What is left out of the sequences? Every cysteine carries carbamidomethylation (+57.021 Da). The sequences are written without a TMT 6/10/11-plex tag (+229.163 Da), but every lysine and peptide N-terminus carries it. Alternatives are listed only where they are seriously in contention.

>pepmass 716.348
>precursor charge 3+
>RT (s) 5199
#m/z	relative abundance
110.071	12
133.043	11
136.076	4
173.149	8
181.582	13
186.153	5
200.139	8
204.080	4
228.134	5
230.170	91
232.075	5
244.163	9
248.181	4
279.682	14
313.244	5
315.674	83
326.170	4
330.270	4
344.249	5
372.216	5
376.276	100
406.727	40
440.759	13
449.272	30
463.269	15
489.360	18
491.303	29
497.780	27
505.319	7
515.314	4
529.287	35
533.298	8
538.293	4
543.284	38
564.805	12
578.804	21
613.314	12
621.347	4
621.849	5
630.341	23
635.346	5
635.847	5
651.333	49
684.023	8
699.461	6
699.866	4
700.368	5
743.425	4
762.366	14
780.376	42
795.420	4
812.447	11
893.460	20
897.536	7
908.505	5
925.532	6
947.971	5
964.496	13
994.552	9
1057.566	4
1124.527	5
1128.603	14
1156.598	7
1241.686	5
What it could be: {"REDIS(+79.97)LCALECDK": "almost certain, 99%"}
Modifications: phosphorylation on S5
Molecular formula: C80[13C]8H150N21[15N]2O32PS2
Explained intensity: 67%
Cleavages seen: 10 of 12
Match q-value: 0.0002
Source protein: Acyl-CoA synthetase (PF3D7_1200700, Q8I638)
Location: 243-255
Organism: Plasmodium falciparum
Identified fragments: Imm-C(cam) 133.04 | int CA-28 204.08 | whole tag 230.17 | int CA 232.08 | b(3)^2+ 315.67 | y(3)^2+ 326.17 | b(4)^2+ 372.22 | y(1) 376.28 | b(5)-98^2+ 406.73 | b(6)-98^2+ 463.27 | y(2) 491.30 | b(2) 515.31 | b(7)-98^2+ 543.28 | b(8)-98^2+ 578.80 | b(3)-17 613.31 | b(3) 630.34 | b(9)-98^2+ 635.35 | b(9)-98^2+ iso1 635.85 | y(3) 651.33 | b(10)-98^2+ 699.87 | b(10)-98^2+ iso1 700.37 | b(4) 743.43 | y(4)-18 762.37 | y(4) 780.38 | b(5)-98 812.45 | y(5) 893.46 | b(6)-98 925.53 | y(6) 964.50 | y(7) 1124.53 | b(8)-98 1156.60

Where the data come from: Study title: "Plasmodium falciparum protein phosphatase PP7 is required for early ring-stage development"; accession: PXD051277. Material from Plasmodium falciparum 3D7 was analysed. The sample: strain: 3D7 DiCre PP7-HA:loxP; material: schizonts (saponin-lysed parasite pellet); medium: RPMI 1640 with Albumax II in human erythrocytes; extract: SMOAC phosphopeptide enrichment, basic reversed-phase fractionation; tmt channels: vehicle (DMSO) vs rapamycin-induced PP7 disruption, 5 each; fraction: fraction 4. Cleavage enzyme: trypsin. Spectra from Orbitrap Eclipse, fragmentation method HCD.